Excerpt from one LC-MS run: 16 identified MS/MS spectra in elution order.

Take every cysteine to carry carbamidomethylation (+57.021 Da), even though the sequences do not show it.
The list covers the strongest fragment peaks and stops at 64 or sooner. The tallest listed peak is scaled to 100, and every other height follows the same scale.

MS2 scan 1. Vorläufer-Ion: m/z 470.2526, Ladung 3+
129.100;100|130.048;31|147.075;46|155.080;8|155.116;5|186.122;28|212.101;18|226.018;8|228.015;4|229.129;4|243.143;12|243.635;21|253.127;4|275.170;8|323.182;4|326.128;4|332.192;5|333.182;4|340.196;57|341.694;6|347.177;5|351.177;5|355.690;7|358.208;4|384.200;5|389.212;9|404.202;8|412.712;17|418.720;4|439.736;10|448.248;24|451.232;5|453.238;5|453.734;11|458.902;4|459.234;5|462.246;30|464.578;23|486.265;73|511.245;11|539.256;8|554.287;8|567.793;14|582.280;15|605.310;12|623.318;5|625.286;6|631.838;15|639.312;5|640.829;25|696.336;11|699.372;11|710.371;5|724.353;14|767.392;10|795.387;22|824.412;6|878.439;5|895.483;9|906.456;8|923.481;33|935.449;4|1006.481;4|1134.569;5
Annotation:
mz,ion
147.075,y1+ +Q
275.170,y2+ +K
332.192,y3+ +G
389.212,y4+ +G
486.265,y5+ +P
243.635,y5++
699.372,y8+ +GGV
418.720,y9++ +H
605.310,y13++
640.829,y14++ +A
710.371,b7+
355.690,b7++
767.392,b8+ +G
384.200,b8++
824.412,b9+ +G
412.712,b9++
923.481,b10+ +V
462.246,b10++
1134.569,b13+ +PGG
567.793,b13++
631.838,b14++ +K
130.048,y1-NH3+
347.177,b7-NH3++
404.202,b9-NH3++
906.456,b10-NH3+
453.238,b10-H2O++
453.734,b10-NH3++
623.318,b14-NH3++
895.483,a10+
464.578,prec-NH3+++
155.080,PG internal
186.122,GK internal
212.101,PGG internal
243.143,GKG internal
326.128,GMH internal
340.196,PGGK internal
351.177,HGGV internal
Peptide: KAGKGMHGGVPGGKQ (very strong)
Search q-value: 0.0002
Protein: Extracellular glycoprotein lacritin (LACRT, Q9GZZ8)
Residues: 101-115
Organism: Homo sapiens
Observed mass: 1407.736 Da

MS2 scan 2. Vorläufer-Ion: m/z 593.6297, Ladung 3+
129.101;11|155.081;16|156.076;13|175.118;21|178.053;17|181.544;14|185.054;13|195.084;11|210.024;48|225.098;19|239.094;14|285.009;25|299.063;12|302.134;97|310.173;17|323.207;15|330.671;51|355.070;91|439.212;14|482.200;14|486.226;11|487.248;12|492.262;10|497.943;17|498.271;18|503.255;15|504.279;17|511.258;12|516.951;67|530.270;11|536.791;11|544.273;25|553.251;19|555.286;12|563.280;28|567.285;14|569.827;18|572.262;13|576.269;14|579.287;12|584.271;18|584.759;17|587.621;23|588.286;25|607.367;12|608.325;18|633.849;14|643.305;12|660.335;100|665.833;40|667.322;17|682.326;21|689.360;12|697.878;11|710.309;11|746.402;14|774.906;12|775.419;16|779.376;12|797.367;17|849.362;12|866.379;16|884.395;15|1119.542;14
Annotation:
mz,ion
175.118,y1+ +R
563.280,y5+
660.335,y6+ +P
330.671,y6++
569.827,y10++
633.849,y11++ +Q
697.878,y12++ +Q
746.402,y13++ +P
497.943,y13+++
774.906,y14++ +G
555.286,y15+++ +D
797.367,b7+
1119.542,b10+ +PPK
665.833,b13++ +PGG
643.305,y6-NH3+
689.360,y12-NH3++
587.621,prec-H2O+++
323.207,PPK internal
Peptide: DDGPQQRPPKPGGHHR (very strong)
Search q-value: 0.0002
Protein: Proline-rich protein 4 (PRR4, Q16378)
Residues: 66-81
Organism: Homo sapiens
Observed mass: 1777.867 Da

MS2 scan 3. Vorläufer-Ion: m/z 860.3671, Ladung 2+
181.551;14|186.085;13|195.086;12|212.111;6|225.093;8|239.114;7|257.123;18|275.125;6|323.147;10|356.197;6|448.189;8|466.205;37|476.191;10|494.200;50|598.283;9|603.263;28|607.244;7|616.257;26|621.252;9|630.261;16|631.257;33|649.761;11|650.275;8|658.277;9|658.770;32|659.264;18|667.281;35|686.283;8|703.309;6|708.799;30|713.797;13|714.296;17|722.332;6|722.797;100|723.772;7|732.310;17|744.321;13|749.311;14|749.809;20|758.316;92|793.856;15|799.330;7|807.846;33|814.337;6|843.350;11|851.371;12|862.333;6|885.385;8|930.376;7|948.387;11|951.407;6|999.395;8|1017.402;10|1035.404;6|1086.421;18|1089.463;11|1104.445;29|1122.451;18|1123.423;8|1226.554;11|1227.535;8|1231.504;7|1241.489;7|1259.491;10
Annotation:
mz,ion
598.283,y6+
1089.463,y11+
1226.554,y12+ +H
494.200,b5+
631.257,b6+ +H
732.310,b7+ +T
948.387,b9+ +ES
1035.404,b10+ +S
1122.451,b11+ +S
1259.491,b12+ +H
630.261,b12++
658.770,b13++ +G
722.797,b14++ +Q
758.316,b15++ +A
807.846,b16++ +V
476.191,b5-H2O+
714.296,b7-H2O+
843.350,b8-H2O+
930.376,b9-H2O+
1017.402,b10-H2O+
1104.445,b11-H2O+
1241.489,b12-H2O+
621.252,b12-H2O++
649.761,b13-H2O++
713.797,b14-H2O++
749.311,b15-H2O++
749.809,b15-NH3++
799.330,b16-NH3++
466.205,a5+
603.263,a6+
1231.504,a12+
851.371,prec-H2O++
195.086,HG internal
239.114,TH internal
257.123,GQA internal
275.125,HH internal
323.147,HGQ internal
356.197,GQAV internal
Peptide: [Gln->pyro-Glu]-QSGTHHTESSSHGQAVS (very strong)
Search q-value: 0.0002
Protein: Filaggrin (FLG, P20930)
Residues: 1328-1344
Organism: Homo sapiens
Observed mass: 1718.720 Da

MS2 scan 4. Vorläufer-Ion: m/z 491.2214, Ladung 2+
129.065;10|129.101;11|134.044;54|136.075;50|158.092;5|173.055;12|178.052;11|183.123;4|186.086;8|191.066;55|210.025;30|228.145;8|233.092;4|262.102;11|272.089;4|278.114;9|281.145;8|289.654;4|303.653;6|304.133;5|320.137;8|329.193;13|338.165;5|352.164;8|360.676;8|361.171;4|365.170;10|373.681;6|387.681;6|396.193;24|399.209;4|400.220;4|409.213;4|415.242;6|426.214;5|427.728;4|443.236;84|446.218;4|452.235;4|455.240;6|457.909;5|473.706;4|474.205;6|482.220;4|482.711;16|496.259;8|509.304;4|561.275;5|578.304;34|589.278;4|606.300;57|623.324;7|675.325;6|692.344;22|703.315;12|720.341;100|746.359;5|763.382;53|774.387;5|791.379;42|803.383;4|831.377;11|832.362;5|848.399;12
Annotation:
mz,ion
134.044,y1+ +D
191.066,y2+ +G
262.102,y3+ +A
228.145,b2+ +RA
329.193,b3+ +T
443.236,b4+ +N
606.300,b5+ +Y
303.653,b5++
720.341,b6+ +N
360.676,b6++
791.379,b7+ +A
396.193,b7++
848.399,b8+ +G
173.055,y2-H2O+
426.214,b4-NH3+
589.278,b5-NH3+
703.315,b6-NH3+
352.164,b6-NH3++
387.681,b7-NH3++
831.377,b8-NH3+
415.242,a4+
578.304,a5+
692.344,a6+
763.382,a7+
482.220,prec-H2O++
482.711,prec-NH3++
129.065,AG internal
158.092,NA-CO internal
186.086,NA internal
278.114,NY internal
136.075,imm Y
Peptide: RATNYNAGD (very strong)
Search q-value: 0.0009
Protein: Lysozyme C (LYZ, P61626)
Residues: 59-67
Organism: Homo sapiens
Observed mass: 980.428 Da

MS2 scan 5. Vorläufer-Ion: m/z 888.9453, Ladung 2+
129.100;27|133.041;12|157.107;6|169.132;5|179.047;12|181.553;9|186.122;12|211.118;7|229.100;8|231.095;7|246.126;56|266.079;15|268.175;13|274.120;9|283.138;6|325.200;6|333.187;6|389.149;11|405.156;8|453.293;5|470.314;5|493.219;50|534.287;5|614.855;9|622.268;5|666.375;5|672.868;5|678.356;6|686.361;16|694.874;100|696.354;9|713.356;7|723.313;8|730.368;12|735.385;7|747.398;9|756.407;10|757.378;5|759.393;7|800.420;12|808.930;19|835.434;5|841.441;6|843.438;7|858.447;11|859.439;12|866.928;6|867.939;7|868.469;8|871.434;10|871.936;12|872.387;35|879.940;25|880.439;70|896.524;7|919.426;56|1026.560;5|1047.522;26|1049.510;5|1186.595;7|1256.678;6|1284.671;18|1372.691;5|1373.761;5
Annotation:
mz,ion
179.047,y1+ +C
266.079,y2+ +S
493.219,y4+ +AR
622.268,y5+ +E
723.313,y6+ +T
919.426,y8+ +PV
1047.522,y9+ +K
666.375,y11++ +KR
694.874,y12++ +G
808.930,y14++ +LD
274.120,b2+ +CL
389.149,b3+ +D
730.368,b6+ +GKR
858.447,b7+ +K
1284.671,b11+
678.356,b12++ +A
756.407,b13++ +R
405.156,y3-NH3+
1186.595,y10-NH3+
686.361,y12-NH3++
800.420,y14-NH3++
841.441,b7-NH3+
747.398,b13-H2O++
133.041,a1+
246.126,a2+
1256.678,a11+
879.940,prec-H2O++
880.439,prec-NH3++
186.122,GK internal
231.095,TE internal
Peptide: CLDGKRKPVTEARSC (very strong)
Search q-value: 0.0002
Protein: Lactotransferrin (LTF, P02788)
Residues: 594-608
Organism: Homo sapiens
Observed mass: 1775.876 Da

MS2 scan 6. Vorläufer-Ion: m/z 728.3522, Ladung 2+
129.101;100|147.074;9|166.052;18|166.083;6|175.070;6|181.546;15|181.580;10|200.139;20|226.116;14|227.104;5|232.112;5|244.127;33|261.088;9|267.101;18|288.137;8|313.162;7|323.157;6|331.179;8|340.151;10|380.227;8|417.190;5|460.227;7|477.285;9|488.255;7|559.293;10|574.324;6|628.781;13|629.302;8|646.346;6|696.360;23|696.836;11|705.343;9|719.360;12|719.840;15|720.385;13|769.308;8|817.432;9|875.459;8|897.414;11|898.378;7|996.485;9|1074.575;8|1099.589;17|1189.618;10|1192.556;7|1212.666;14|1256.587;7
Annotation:
mz,ion
166.052,y1+ +M[Oxidation]
267.101,y2+ +T
769.308,y6+
897.414,y7+ +K
996.485,y8+ +V
1256.587,y10+ +ME
628.781,y10++
200.139,b2+ +AK
331.179,b3+ +M
460.227,b4+ +E
559.293,b5+ +V
488.255,b8++ +KKC
1074.575,b9+ +V
1189.618,b10+ +D
719.360,prec-H2O++
719.840,prec-NH3++
Peptide: AKMEVKKCVDTM[Oxidation] (very strong)
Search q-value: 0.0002
Protein: Secretoglobin family 1D member 1 (SCGB1D1, O95968)
Residues: 58-69
Organism: Homo sapiens
Observed mass: 1454.690 Da

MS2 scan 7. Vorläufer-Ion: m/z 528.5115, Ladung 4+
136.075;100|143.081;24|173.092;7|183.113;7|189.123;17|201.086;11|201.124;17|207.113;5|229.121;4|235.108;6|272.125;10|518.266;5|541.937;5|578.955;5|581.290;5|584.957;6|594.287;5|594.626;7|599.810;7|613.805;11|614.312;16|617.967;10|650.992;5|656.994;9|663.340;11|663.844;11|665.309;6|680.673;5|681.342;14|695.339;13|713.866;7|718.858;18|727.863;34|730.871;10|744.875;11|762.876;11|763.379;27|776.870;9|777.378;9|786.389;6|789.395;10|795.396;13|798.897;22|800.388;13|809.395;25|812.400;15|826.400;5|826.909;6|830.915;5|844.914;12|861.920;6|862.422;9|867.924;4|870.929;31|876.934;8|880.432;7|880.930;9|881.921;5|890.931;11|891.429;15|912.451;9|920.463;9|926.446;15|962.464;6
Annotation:
mz,ion
189.123,y2+ +AV
789.395,y13++
870.929,y14++ +Y
920.463,y15++ +V
656.994,y16+++ +E
680.673,y17+++ +A
143.081,b2+ +AA
272.125,b3+ +E
798.897,b14++
880.432,b15++ +Y
861.920,y14-H2O++
862.422,y14-NH3++
136.075,imm Y
880.930,b15++ isotope
Peptide: AAEVYGTERQPRTHYYAV (very strong)
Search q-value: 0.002
Protein: Lactotransferrin (LTF, P02788)
Residues: 97-114
Organism: Homo sapiens
Observed mass: 2110.017 Da

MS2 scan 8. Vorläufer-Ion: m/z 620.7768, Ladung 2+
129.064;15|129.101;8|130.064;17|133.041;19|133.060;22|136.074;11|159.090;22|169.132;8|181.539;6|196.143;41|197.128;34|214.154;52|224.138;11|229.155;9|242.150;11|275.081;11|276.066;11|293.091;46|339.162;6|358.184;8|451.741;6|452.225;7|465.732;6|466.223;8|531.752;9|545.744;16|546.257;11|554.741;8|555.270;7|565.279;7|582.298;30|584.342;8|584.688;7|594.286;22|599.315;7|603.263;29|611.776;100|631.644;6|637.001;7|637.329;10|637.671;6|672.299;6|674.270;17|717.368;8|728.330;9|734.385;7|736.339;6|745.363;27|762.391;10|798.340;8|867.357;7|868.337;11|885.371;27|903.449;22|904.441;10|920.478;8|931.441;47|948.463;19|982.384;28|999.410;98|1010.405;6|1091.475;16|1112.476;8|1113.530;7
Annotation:
mz,ion
133.060,y1+ +N
293.091,y2+ +C
798.340,y5+ +RYW
885.371,y6+ +S
999.410,y7+ +N
1112.476,y8+ +I
242.150,b2+ +QI
599.315,b5+ +NSR
762.391,b6+ +Y
948.463,b7+ +W
275.081,y2-H2O+
276.066,y2-NH3+
867.357,y6-H2O+
868.337,y6-NH3+
982.384,y7-NH3+
224.138,b2-H2O+
339.162,b3-NH3+
582.298,b5-NH3+
745.363,b6-NH3+
931.441,b7-NH3+
465.732,b7-H2O++
466.223,b7-NH3++
1091.475,b8-NH3+
545.744,b8-H2O++
214.154,a2+
920.478,a7+
611.776,prec-H2O++
358.184,NSR internal
133.041,imm C(cam)
136.074,imm Y
159.090,imm W
Peptide: QINSRYWCN (very strong)
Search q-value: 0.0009
Protein: Lysozyme C (LYZ, P61626)
Residues: 76-84
Organism: Homo sapiens
Observed mass: 1239.539 Da

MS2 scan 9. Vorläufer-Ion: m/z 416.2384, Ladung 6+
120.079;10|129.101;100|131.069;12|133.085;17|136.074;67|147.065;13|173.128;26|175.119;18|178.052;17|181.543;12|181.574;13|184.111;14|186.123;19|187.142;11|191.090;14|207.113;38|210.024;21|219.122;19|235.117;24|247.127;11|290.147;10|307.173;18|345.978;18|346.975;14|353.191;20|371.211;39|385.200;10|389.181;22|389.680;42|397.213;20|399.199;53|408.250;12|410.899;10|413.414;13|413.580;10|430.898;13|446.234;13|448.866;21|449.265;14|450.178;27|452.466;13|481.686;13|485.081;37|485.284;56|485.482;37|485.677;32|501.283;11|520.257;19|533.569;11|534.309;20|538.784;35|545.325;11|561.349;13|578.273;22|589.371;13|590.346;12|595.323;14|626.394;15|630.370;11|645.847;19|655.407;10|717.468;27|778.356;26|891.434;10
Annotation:
mz,ion
175.119,y1+ +R
290.147,y2+ +D
450.178,y3+ +C
578.273,y4+ +K
778.356,y6+ +AE
389.680,y6++
891.434,y7+ +I
538.784,y9++ +GK
595.323,y10++ +L
397.213,y10+++
645.847,y11++ +T
430.898,y11+++
207.113,a2+
136.074,imm Y
Peptide: AYEKRVLITKTLGKIAEKCDR (strong)
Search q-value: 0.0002
Protein: Secretoglobin family 1D member 1 (SCGB1D1, O95968)
Residues: 70-90
Organism: Homo sapiens
Observed mass: 2491.387 Da

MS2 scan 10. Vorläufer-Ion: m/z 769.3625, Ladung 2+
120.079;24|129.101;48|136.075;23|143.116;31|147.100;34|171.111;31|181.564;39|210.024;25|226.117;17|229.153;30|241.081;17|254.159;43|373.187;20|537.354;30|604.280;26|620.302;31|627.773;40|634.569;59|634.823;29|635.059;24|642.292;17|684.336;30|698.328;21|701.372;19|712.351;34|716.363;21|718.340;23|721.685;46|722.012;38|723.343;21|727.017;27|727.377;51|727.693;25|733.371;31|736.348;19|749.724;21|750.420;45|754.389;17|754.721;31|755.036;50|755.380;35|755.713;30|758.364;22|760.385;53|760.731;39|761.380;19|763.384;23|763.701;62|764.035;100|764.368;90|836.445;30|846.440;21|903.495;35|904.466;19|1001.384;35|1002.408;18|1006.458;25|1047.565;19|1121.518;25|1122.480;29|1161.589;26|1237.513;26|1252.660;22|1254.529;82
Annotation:
mz,ion
1001.384,y10+
1254.529,y12+ +PR
627.773,y12++
171.111,b2+ +GL
537.354,b5+ +LPR
903.495,b9+
1047.565,b11+ +SG
1161.589,b12+ +N
1237.513,y12-NH3+
143.116,a2+
Peptide: GLLPRPPGDSGNQDD (strong)
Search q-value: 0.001
Protein: Proline-rich protein 4 (PRR4, Q16378)
Residues: 53-67
Organism: Homo sapiens
Observed mass: 1536.710 Da

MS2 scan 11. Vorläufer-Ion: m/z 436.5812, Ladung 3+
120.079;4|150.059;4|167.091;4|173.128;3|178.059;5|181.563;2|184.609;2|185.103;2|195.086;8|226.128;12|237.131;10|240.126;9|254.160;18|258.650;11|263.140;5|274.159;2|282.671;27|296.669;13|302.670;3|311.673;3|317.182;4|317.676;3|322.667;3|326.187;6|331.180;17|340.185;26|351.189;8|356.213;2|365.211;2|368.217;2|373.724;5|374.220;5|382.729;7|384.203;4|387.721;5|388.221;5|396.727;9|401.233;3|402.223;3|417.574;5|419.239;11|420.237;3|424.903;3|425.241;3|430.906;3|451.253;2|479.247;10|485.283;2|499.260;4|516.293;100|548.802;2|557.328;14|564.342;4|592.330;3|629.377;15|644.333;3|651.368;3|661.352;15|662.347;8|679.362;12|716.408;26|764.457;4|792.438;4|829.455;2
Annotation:
mz,ion
263.140,y2+ +FP
419.239,y3+ +R
516.293,y4+ +P
258.650,y4++
629.377,y5+ +L
716.408,y6+ +S
557.328,y9++ +RQL
417.574,y10+++ +H
195.086,b2+ +GH
351.189,b3+ +R
479.247,b4+ +Q
240.126,b4++
592.330,b5+ +L
296.669,b5++
679.362,b6+ +S
340.185,b6++
396.727,b7++ +L
661.352,b6-H2O+
331.180,b6-H2O++
387.721,b7-H2O++
167.091,a2+
451.253,a4+
651.368,a6+
430.906,prec-NH3+++
254.160,PR internal
485.283,RQLS internal
120.079,imm F
Peptide: GHRQLSLPRFP (very strong)
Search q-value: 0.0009
Protein: Proline-rich protein 4 (PRR4, Q16378)
Residues: 98-108
Organism: Homo sapiens
Observed mass: 1306.722 Da

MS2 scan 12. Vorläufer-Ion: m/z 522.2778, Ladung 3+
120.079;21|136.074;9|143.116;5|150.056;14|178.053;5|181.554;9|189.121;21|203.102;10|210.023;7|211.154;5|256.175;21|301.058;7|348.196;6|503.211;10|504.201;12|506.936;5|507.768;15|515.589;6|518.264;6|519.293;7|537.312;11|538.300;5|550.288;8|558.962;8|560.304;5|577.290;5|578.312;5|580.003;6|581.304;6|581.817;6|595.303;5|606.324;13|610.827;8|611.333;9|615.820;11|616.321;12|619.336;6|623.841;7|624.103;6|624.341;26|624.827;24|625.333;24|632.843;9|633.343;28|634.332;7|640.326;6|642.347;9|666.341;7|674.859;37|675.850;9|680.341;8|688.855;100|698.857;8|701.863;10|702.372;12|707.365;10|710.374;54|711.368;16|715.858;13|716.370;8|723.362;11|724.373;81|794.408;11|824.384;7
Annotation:
mz,ion
189.121,y2+ +AV
707.365,y6+
794.408,y7+ +S
256.175,b2+ +RV
537.312,b5+ +PPS
624.341,b6+ +S
507.768,b9++ +FSR
581.304,b10++ +F
624.827,b11++ +S
688.855,b12++ +Q
724.373,b13++ +A
120.079,b2-NH3++
519.293,b5-H2O+
606.324,b6-H2O+
615.820,b11-H2O++
616.321,b11-NH3++
680.341,b12-NH3++
715.858,b13-NH3++
625.333,b11++ isotope
Peptide: RVPPSSFSRFSQAV (very strong)
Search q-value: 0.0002
Protein: Opiorphin prepropeptide (OPRPN, Q99935)
Residues: 69-82
Organism: Homo sapiens
Observed mass: 1563.812 Da

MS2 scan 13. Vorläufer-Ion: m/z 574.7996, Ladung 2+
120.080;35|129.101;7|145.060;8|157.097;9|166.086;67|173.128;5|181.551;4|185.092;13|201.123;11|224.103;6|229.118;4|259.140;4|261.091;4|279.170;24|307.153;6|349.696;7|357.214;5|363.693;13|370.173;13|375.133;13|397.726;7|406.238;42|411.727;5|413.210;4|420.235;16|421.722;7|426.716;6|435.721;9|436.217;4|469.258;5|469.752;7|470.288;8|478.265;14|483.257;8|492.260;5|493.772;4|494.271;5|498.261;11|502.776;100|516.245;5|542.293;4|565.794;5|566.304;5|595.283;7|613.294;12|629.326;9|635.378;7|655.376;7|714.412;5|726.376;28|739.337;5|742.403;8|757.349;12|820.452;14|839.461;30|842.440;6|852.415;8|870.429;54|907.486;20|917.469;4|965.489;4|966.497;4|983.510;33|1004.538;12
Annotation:
mz,ion
166.086,y1+ +F
279.170,y2+ +L
635.378,y5+ +KDL
820.452,y7+ +GQ
907.486,y8+ +S
1004.538,y9+ +P
502.776,y9++
145.060,b2+ +GS
757.349,b8+
870.429,b9+ +L
435.721,b9++
983.510,b10+ +L
492.260,b10++
493.772,y9-H2O++
224.103,b3-H2O+
739.337,b8-H2O+
370.173,b8-H2O++
852.415,b9-H2O+
426.716,b9-H2O++
965.489,b10-H2O+
966.497,b10-NH3+
483.257,b10-H2O++
565.794,prec-H2O++
157.097,SP-CO internal
185.092,SP internal
201.123,DL-CO internal
229.118,DL internal
357.214,KDL internal
613.294,PSGQKD internal
120.080,imm F
494.271,y9-H2O++ isotope
Peptide: GSPSGQKDLLF (very strong)
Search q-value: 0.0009
Protein: Lactotransferrin (LTF, P02788)
Residues: 309-319
Organism: Homo sapiens
Observed mass: 1147.585 Da

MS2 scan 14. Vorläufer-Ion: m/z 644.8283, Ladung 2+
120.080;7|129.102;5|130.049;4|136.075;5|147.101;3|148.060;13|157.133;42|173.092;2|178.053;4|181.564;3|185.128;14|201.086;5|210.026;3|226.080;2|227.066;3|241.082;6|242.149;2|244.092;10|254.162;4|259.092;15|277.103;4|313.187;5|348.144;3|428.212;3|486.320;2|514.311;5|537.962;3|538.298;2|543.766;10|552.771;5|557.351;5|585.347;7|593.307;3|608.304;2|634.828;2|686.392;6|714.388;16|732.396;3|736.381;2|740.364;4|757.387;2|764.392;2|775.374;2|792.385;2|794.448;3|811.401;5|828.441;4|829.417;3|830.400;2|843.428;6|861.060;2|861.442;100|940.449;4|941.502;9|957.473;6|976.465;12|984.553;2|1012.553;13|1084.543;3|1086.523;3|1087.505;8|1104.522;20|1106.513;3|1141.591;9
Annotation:
mz,ion
148.060,y1+ +E
277.103,y2+ +E
348.144,y3+ +A
608.304,y5+ +LF
764.392,y6+ +R
861.442,y7+ +P
976.465,y8+ +D
1104.522,y9+ +Q
552.771,y9++
185.128,b2+ +AI
313.187,b3+ +Q
428.212,b4+ +D
794.448,b7+ +PRL
941.502,b8+ +F
1012.553,b9+ +A
1141.591,b10+ +E
130.049,y1-H2O+
259.092,y2-H2O+
843.428,y7-H2O+
1086.523,y9-H2O+
1087.505,y9-NH3+
543.766,y9-H2O++
157.133,a2+
984.553,a9+
173.092,AE-CO internal
201.086,AE internal
242.149,IQ internal
244.092,QD internal
254.162,PR internal
514.311,PRLF internal
585.347,PRLFA internal
714.388,PRLFAE internal
120.080,imm F
Peptide: AIQDPRLFAEE (very strong)
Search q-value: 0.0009
Protein: Polymeric immunoglobulin receptor (PIGR, P01833)
Residues: 598-608
Organism: Homo sapiens
Observed mass: 1287.642 Da

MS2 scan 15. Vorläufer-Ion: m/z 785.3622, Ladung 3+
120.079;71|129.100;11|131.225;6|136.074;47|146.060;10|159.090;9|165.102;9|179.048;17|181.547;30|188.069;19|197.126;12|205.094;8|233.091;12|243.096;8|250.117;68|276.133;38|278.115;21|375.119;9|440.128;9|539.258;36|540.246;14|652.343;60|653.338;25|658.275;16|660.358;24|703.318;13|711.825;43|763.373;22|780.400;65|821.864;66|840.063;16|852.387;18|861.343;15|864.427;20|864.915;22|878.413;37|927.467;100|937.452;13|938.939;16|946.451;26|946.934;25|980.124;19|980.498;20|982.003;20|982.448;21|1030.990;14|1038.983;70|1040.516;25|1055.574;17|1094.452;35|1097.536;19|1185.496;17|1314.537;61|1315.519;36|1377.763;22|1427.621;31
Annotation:
mz,ion
539.258,y4+
652.343,y5+ +I
780.400,y6+ +Q
927.467,y7+ +F
946.451,y16++
1038.983,y18++ +NA
278.115,b2+ +NY
1094.452,b10+
1314.537,b12+ +YG
1427.621,b13+ +I
763.373,y6-NH3+
937.452,y16-H2O++
861.343,b8-NH3+
250.117,a2+
276.133,FQ internal
120.079,imm F
136.074,imm Y
Peptide: NYNAGDRSTDYGIFQINSRY (strong)
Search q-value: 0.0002
Protein: Lysozyme C (LYZ, P61626)
Residues: 62-81
Organism: Homo sapiens
Observed mass: 2353.065 Da

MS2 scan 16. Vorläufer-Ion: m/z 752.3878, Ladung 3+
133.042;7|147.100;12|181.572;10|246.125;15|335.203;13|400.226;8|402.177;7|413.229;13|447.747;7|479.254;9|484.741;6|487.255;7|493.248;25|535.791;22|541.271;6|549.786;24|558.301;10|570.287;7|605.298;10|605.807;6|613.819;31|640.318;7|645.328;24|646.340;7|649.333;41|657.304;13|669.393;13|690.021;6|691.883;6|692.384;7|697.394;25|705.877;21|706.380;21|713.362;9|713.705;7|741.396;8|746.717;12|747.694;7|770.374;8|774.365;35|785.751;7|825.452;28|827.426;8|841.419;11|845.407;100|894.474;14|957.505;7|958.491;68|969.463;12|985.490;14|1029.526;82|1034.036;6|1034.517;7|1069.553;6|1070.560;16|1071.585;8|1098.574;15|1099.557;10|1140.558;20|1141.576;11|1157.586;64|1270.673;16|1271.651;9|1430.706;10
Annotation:
mz,ion
645.328,y6+
774.365,y7+ +E
845.407,y8+ +A
958.491,y9+ +I
1029.526,y10+ +A
1157.586,y11+ +Q
1270.673,y12+ +I
1430.706,y13+ +C
400.226,b3+ +KRD
487.255,b4+ +S
697.394,b6+ +PI
825.452,b7+ +Q
413.229,b7++
985.490,b8+ +C
493.248,b8++
1098.574,b9+ +I
549.786,b9++
613.819,b10++ +Q
649.333,b11++ +A
705.877,b12++ +I
741.396,b13++ +A
1034.036,b18++
1069.553,b19++ +A
1140.558,y11-NH3+
570.287,y11-H2O++
827.426,y15-H2O++
484.741,b8-NH3++
541.271,b9-NH3++
605.298,b10-NH3++
746.717,prec-NH3+++
402.177,IQC internal
133.042,imm C(cam)
706.380,b12++ isotope
Peptide: KRDSPIQCIQAIAENRADAV (very strong)
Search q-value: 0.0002
Protein: Lactotransferrin (LTF, P02788)
Residues: 57-76
Organism: Homo sapiens
Observed mass: 2254.142 Da

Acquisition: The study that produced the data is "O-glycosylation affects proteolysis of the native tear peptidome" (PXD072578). Sample origin: Homo sapiens. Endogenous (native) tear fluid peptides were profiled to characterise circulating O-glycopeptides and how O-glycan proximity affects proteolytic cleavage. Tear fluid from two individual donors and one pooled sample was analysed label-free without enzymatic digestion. Sample conditions: material: tear fluid; extract: endogenous peptides (10 kDa filtrate). Take into account that no protease digestion was applied to these peptides. Tandem mass spectra were obtained on Orbitrap Eclipse by means of HCD fragmentation.